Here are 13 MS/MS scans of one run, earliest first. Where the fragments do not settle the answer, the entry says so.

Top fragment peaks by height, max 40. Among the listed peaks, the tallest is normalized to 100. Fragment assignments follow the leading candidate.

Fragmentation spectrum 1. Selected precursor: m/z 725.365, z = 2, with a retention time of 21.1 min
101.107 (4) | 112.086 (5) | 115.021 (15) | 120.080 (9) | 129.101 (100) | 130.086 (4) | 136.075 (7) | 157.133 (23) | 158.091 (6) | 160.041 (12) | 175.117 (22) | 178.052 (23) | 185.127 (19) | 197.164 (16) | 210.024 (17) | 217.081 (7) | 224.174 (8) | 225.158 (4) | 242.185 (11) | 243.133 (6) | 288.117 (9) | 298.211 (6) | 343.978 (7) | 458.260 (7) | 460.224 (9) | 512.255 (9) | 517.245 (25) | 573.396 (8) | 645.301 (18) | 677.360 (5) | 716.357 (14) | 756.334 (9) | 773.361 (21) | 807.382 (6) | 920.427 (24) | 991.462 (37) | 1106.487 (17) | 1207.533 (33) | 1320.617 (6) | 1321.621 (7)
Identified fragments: 175.117: y1 | 460.224: y5 | 517.245: y6 | 645.301: y7 | 773.361: y8 | 920.427: y9 | 991.462: y10 | 1106.487: y11 | 1207.533: y12 | 1320.617: y13 | 242.185: b2 | 458.260: b4 | 158.091: y1-17 | 756.334: y8-17 | 224.174: b2-18 | 225.158: b2-17 | 101.107: a1 | 217.081: int TD | 288.117: int TDA | 112.086: R-17 immonium | 120.080: F immonium | 1321.621: y13 13C
Suggested sequence: KLTDAFQQGGGNGR isolated at M+1
Conf.: 99%
Other possibilities: none
Modified residues: none

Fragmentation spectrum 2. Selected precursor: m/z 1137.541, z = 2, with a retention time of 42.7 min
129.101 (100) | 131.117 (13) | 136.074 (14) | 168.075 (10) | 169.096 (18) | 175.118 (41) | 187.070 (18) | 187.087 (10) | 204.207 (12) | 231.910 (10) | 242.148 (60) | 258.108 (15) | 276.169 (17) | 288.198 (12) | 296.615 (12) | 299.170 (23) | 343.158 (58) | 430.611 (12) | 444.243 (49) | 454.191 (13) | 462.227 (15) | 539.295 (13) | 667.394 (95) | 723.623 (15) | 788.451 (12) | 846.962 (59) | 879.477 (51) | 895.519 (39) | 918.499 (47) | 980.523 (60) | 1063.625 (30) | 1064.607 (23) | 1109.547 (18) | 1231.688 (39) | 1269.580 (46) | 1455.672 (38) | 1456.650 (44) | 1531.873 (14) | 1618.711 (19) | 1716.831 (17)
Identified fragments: 175.118: y1 | 288.198: y2 | 539.295: y4 | 667.394: y5 | 879.477: y7 | 980.523: y8 | 1109.547: y9 | 1269.580: y10 | 1455.672: y11 | 1618.711: y12 | 242.148: b2 | 299.170: b3 | 258.108: int DAA | 343.158: int GVDA | 136.074: Y immonium
Suggested sequence: LQGVDAAYWC(cam)ETPDKNHLR isolated at M+1
Conf.: 99%
Other possibilities: none
Modified residues: carbamidomethylation on C10

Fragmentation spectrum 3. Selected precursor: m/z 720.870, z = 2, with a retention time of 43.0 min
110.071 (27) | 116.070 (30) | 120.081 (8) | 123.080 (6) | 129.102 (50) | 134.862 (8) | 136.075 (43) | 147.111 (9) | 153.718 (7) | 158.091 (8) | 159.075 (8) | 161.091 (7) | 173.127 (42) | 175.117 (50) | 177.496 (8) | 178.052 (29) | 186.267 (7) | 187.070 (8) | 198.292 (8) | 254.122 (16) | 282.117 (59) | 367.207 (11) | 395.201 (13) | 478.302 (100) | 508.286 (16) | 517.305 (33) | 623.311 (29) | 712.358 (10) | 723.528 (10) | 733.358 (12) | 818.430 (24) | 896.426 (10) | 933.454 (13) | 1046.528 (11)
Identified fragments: 175.117: y1 | 517.305: y5 | 818.430: y8 | 933.454: y9 | 1046.528: y10 | 282.117: b2 | 395.201: b3 | 508.286: b4 | 623.311: b5 | 158.091: y1-17 | 254.122: a2 | 367.207: a3 | 712.358: parent-17^2 | 159.075: int AS | 187.070: int DA | 110.071: H immonium
Suggested sequence: SH(cam)LLDSVDAASLR
Conf.: 40%
Other possibilities: (cam)-SHLLDSVDAASLR (confidence 35%)
Same sequence; the site is what is uncertain.

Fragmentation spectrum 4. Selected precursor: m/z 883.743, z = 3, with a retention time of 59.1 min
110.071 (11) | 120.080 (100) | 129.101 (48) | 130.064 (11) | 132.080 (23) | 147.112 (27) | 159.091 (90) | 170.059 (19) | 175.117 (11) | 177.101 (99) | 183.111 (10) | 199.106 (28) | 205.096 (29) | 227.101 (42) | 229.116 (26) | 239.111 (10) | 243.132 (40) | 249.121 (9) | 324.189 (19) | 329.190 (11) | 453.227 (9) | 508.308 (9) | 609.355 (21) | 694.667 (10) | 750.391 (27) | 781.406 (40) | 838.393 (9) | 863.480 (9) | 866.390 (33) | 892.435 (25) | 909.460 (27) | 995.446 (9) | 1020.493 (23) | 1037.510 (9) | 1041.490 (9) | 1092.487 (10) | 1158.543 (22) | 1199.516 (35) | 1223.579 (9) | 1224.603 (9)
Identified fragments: 147.112: y1 | 508.308: y4 | 609.355: y5 | 781.406: y7 | 909.460: y8 | 1037.510: y9 | 1223.579: y10 | 205.096: b2 | 1199.516: b11 | 129.101: y1-18 | 892.435: y8-17 | 1020.493: y9-17 | 995.446: b9-18 | 177.101: a2 | 199.106: int EP-28 | 227.101: int EP | 249.121: int TF | 120.080: F immonium | 159.091: W immonium
Suggested sequence: GFEPPAREEGEPEWQQGDTFTLK isolated at M+1
Conf.: 90%
Other possibilities: none
Modified residues: none

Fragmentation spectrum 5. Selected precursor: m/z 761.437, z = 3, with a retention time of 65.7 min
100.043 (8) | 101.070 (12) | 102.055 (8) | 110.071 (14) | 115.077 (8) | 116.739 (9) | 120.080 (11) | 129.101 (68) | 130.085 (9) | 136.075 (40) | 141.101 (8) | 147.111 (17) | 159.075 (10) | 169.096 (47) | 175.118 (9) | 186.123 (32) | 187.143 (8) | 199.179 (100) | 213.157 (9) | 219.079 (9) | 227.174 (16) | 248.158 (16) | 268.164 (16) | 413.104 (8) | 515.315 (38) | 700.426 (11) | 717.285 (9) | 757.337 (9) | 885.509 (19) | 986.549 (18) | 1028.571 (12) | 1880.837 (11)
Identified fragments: 147.111: y1 | 248.158: y2 | 515.315: y5 | 700.426: y6 | 885.509: y8 | 986.549: y9 | 1028.571: y19^2 | 227.174: b2 | 129.101: y1-18 | 130.085: y1-17 | 199.179: a2 | 141.101: int PA-28 | 159.075: int TG | 169.096: int PA | 268.164: int PAV | 101.070: Q immonium | 102.055: E immonium
Suggested sequence: LIEGAIRDLTTITGQK(cam)PAVTK
Conf.: 40%
Other possibilities: none

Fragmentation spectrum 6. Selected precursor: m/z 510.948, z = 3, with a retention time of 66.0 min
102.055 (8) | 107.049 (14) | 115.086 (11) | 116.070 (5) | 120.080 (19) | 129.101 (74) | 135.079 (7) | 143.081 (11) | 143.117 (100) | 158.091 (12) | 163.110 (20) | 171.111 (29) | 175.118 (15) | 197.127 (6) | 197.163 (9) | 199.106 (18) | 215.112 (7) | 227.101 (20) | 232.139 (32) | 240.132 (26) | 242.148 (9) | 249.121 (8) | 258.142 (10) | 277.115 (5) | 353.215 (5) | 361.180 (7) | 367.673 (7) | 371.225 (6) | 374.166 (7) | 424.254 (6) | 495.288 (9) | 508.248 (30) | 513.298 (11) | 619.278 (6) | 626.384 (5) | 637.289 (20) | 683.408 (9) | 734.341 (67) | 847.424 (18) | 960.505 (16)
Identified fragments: 175.118: y1 | 232.139: y2 | 361.180: y3 | 508.248: y4 | 637.289: y5 | 734.341: y6 | 367.673: y6^2 | 847.424: y7 | 960.505: y8 | 171.111: b2 | 242.148: b3 | 683.408: b7 | 158.091: y1-17 | 215.112: y2-17 | 619.278: y5-18 | 143.117: a2 | 115.086: int AA-28 | 143.081: int AA | 199.106: int PE-28 | 227.101: int PE | 240.132: int EK-18 | 249.121: int EF-28 | 258.142: int EK | 277.115: int EF | 353.215: int EKL-18 | 371.225: int EKL | 374.166: int PEF | 102.055: E immonium | 120.080: F immonium
Suggested sequence: GLAAEKLLPEFEGR isolated at M+1
Conf.: 99%
Other possibilities: none
Modified residues: none

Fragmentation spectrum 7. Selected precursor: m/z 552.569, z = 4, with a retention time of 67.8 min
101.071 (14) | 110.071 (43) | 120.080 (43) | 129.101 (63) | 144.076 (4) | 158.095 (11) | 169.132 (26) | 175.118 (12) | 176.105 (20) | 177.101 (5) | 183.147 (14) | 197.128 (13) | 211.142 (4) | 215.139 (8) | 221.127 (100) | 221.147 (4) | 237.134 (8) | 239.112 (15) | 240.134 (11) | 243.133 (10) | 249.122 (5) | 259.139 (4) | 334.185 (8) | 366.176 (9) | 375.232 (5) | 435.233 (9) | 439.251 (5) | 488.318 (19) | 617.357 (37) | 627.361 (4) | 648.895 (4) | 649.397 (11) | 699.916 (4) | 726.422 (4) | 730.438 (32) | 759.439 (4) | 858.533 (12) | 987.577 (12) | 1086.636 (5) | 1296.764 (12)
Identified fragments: 175.118: y1 | 987.577: y9 | 1086.636: y10 | 215.139: b2 | 617.357: b6 | 730.438: b7 | 158.095: y1-17 | 197.128: b2-18 | 120.080: F immonium
Suggested sequence: LTFVVGLAVGYVLGTKAGRER isolated at M+1
Conf.: 65%
Other possibilities: none

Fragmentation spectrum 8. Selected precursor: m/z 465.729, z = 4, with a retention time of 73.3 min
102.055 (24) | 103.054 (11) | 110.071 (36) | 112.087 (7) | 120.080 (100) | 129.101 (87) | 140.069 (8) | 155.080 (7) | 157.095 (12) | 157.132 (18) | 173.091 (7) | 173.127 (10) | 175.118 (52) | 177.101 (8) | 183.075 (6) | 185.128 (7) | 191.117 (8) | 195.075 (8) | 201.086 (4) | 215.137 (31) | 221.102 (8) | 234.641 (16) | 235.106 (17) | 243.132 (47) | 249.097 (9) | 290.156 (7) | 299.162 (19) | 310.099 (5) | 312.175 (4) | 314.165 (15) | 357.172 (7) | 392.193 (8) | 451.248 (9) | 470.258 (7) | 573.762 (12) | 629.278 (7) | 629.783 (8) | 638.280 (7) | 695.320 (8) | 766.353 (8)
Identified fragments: 175.118: y1 | 234.641: y3^2 | 299.162: y4^2 | 392.193: y6^2 | 573.762: y9^2 | 638.280: y10^2 | 157.095: b2 | 470.258: b5 | 451.248: y3-17 | 290.156: y4-18^2 | 695.320: y5-17 | 766.353: y6-17 | 629.278: y10-18^2 | 129.101: a2 | 157.132: int AI-28 | 173.091: int EA-28 | 183.075: int EA-18 | 185.128: int AI | 201.086: int EA | 215.137: int LE-28 | 243.132: int LE | 102.055: E immonium | 110.071: H immonium | 112.087: R-17 immonium | 120.080: F immonium | 629.783: y10-18^2 13C
Suggested sequence: GVLEAIETDFADEHRR isolated at M+2
Conf.: 90%
Other possibilities: none
Modified residues: none

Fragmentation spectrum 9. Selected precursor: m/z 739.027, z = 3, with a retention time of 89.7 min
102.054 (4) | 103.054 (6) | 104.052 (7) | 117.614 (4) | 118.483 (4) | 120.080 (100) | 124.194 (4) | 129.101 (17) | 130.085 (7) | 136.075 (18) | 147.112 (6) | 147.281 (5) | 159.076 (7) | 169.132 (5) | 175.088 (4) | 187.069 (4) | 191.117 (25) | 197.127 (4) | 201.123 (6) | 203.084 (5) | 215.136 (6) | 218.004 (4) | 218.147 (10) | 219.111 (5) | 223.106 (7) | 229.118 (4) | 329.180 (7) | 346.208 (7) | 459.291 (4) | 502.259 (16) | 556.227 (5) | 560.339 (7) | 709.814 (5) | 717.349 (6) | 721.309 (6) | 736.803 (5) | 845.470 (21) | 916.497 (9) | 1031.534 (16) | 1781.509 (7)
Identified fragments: 147.112: y1 | 218.147: y2 | 346.208: y3 | 459.291: y4 | 560.339: y5 | 845.470: y8 | 916.497: y9 | 1031.534: y10 | 219.111: b2 | 721.309: b8 | 129.101: y1-18 | 130.085: y1-17 | 201.123: y2-17 | 329.180: y3-17 | 191.117: a2 | 159.076: int SA | 175.088: int MA-28 | 187.069: int DA | 197.127: int LT-18 | 203.084: int MA | 215.136: int LT | 229.118: int DL | 102.054: E immonium | 104.052: M immonium | 120.080: F immonium
Suggested sequence: AFGSSAEAIMAFDAGDLTLQAK isolated at M+1
Conf.: 90%
Other possibilities: none
Modified residues: none

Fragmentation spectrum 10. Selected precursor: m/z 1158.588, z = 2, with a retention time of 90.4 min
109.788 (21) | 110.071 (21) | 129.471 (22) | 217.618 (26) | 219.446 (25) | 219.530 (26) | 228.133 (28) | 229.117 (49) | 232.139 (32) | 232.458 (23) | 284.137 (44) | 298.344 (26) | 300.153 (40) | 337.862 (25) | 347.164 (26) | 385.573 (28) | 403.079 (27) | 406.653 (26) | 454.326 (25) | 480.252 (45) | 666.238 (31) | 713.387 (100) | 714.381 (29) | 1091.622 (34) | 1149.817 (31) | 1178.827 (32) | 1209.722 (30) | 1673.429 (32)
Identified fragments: 232.139: y2 | 347.164: y3 | 713.387: y7 | 229.117: b2 | 300.153: b3
Suggested sequence: VEAVAPWLTIDGDAYPAVVDGR isolated at M+2
Conf.: 60%
Other possibilities: none

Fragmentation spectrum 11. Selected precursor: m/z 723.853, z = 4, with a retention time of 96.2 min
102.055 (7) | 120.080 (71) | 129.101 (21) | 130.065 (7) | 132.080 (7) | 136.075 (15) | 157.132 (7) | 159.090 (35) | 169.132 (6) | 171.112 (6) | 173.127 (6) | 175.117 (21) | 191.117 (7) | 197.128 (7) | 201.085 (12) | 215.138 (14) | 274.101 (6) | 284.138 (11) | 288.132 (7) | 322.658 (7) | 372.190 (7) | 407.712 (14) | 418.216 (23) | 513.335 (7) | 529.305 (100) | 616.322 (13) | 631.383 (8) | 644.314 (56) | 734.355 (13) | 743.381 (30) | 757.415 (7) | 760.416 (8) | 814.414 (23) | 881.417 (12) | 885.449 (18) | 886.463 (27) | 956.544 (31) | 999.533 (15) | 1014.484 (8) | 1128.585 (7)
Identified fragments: 175.117: y1 | 529.305: y4 | 757.415: y6 | 886.463: y7 | 999.533: y8 | 418.216: b3 | 644.314: b5 | 322.658: b5^2 | 743.381: b6 | 372.190: b6^2 | 814.414: b7 | 407.712: b7^2 | 885.449: b8 | 1014.484: b9 | 171.112: int VA | 201.085: int AE | 288.132: int TW | 102.055: E immonium | 120.080: F immonium | 159.090: W immonium
Suggested sequence: RFNPEVAAEATWEDFQLEIDPKER isolated at M+2
Conf.: 85%
Other possibilities: none
Modified residues: none

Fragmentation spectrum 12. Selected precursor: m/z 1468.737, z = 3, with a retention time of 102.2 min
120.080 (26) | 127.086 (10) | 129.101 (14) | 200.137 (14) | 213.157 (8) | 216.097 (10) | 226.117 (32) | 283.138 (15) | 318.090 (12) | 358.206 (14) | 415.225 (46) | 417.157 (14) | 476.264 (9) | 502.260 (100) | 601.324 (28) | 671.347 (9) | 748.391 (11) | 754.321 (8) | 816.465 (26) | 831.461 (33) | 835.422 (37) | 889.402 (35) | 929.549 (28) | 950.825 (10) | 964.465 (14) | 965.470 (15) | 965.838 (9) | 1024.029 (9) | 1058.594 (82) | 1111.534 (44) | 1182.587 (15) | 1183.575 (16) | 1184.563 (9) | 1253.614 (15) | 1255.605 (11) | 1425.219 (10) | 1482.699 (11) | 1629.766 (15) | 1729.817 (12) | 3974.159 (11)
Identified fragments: 358.206: y3 | 415.225: y4 | 502.260: y5 | 601.324: y6 | 748.391: y7 | 835.422: y8 | 964.465: y9 | 1111.534: y10 | 1182.587: y11 | 1253.614: y12 | 1482.699: y14 | 1629.766: y15 | 816.465: b7 | 929.549: b8 | 1058.594: b9 | 1024.029: b18^2 | 129.101: y1-18 | 965.470: b17-18^2 | 200.137: a2 | 213.157: int VL | 226.117: int PQ | 283.138: int PGQ | 318.090: int SDD | 417.157: int VSDD | 120.080: F immonium
Suggested sequence: NLPQIHILEPGQLN(deam)TYDVLVSDDVVFTQAAFESFVSGPNK isolated at M+1
Conf.: 45%
Other possibilities: NLPQIHILEPGQ(deam)LNTYDVLVSDDVVFTQAAFESFVSGPNK isolated at M+1 (confidence 20%); NLPQIHILEPGQLNTYDVLVSDDVVFTQAAFESFVSGPNK isolated at M+2 (confidence 20%)
A deamidated peptide is hard to tell from a heavier isotope of the unmodified one.

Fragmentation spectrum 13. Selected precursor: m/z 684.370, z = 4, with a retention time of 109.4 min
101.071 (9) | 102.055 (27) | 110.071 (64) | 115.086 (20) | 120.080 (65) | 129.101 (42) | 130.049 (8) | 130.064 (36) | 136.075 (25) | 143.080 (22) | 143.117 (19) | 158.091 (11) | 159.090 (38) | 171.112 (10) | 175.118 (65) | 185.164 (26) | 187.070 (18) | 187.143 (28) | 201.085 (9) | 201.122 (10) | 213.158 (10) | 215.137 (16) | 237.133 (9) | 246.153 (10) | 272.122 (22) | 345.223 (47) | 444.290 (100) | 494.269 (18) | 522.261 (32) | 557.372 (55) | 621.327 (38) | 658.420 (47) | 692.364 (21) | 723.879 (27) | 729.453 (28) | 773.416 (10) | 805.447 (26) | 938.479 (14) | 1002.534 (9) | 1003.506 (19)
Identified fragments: 175.118: y1 | 246.153: y2 | 345.223: y3 | 444.290: y4 | 557.372: y5 | 658.420: y6 | 729.453: y7 | 1002.534: y10 | 143.080: b2 | 272.122: b3 | 522.261: b5 | 621.327: b6 | 692.364: b7 | 805.447: b8 | 723.879: b14^2 | 773.416: b15^2 | 938.479: b18^2 | 158.091: y1-17 | 115.086: a2 | 494.269: a5 | 143.117: int VA-28 | 171.112: int VA | 185.164: int LV-28 | 187.070: int AD | 187.143: int TL-28 | 201.085: int AE | 213.158: int LV | 215.137: int TL | 237.133: int HV | 102.055: E immonium | 110.071: H immonium | 159.090: W immonium
Suggested sequence: AAELHVALVAADREVWSGEATLVVAR isolated at M+1
Conf.: 99%
Other possibilities: none
Modified residues: none

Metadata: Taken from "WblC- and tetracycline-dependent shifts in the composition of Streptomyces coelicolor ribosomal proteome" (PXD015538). Taxonomy: Streptomyces coelicolor A3(2). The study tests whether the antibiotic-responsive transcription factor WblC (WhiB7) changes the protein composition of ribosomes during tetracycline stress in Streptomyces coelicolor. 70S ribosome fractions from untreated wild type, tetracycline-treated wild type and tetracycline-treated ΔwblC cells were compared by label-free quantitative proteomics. The sample: strain: A3(2); material: 70S ribosome fraction; genotype: wild type; treatment: untreated. Cleavage enzyme: trypsin. Data were collected with HCD fragmentation on Q Exactive.